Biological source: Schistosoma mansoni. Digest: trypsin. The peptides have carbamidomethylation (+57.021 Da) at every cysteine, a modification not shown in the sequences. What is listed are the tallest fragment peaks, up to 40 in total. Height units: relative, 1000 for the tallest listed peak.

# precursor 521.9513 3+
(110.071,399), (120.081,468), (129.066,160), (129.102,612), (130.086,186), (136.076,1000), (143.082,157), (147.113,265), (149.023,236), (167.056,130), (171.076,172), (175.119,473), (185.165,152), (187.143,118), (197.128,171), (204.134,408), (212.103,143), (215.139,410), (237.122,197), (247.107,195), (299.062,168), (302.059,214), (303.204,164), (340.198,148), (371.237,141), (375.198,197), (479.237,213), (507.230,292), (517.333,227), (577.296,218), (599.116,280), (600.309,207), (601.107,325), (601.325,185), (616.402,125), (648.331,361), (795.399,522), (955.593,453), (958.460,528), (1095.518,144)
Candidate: NTYTEPNKVTLVGK (0.90)
Modified residues: none
Chemical formula: C69H114N18O23
Calculated monoisotopic mass: 1562.8304 Da
Explained intensity: 32%
Backbone bonds with an ion: 6 of 13
Annotation:
147.113 y1
204.134 y2
303.204 y3
517.333 y5
616.402 y6
955.593 y9
129.102 y1-H2O
130.086 y1-NH3
340.198 int(PNK)
136.076 immonium Y